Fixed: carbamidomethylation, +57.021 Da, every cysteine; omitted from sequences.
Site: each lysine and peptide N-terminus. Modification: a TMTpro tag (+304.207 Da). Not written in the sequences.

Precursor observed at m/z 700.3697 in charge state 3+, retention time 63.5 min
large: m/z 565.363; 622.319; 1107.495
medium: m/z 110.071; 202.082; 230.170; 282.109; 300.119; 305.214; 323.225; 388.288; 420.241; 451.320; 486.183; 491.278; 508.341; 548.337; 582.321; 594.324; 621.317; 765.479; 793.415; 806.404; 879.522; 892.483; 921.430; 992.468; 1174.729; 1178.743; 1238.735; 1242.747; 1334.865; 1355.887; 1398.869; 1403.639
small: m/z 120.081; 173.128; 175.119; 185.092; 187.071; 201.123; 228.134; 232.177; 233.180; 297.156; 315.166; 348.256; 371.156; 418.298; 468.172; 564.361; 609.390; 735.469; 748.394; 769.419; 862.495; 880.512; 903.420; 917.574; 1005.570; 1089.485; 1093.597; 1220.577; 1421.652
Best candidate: DAMPSDAN[Deamidated]LNSINK, probability 99%
Modifications: deamidation on N8; Precursor error: +0.5 ppm; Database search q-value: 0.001; Protein: Protein phosphatase 3 catalytic subunit alpha (Ppp3ca, P63329); Location: 488-501; Taxon: Rattus norvegicus; Residues the ladder does not order: P4-S5
Identified fragments: [(173.128, "int. SI-CO"), (185.092, "int. PS"), (187.071, "int. DA"), (201.123, "int. SI"), (202.082, "int. NS"), (228.134, "int. LN"), (282.109, "int. PSD-H2O"), (297.156, "int. LNS-H2O"), (300.119, "int. PSD"), (305.214, "intact tag"), (315.166, "int. LNS"), (371.156, "int. PSDA"), (420.241, "b1"), (451.320, "y1"), (486.183, "int. PSDAN[Deamidated]"), (491.278, "b2"), (548.337, "y2-NH3"), (565.363, "y2"), (594.324, "a3"), (622.319, "b3"), (765.479, "y4"), (806.404, "b5"), (862.495, "y5-NH3"), (879.522, "y5"), (903.420, "b6-H2O"), (921.430, "b6"), (992.468, "b7"), (1089.485, "b8-H2O"), (1107.495, "b8"), (1220.577, "b9"), (1403.639, "b11-H2O"), (1421.652, "b11")]

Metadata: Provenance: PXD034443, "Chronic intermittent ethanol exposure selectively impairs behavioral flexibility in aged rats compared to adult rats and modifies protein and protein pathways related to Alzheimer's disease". The sample was obtained from Rattus norvegicus. Experimental condition: material: hippocampus; time: aged (70 weeks old at start); tmt mix: ethanol gavage and water gavage rats; fraction: 18. Proteins were proteolysed with trypsin. MS/MS acquired on Q Exactive HF.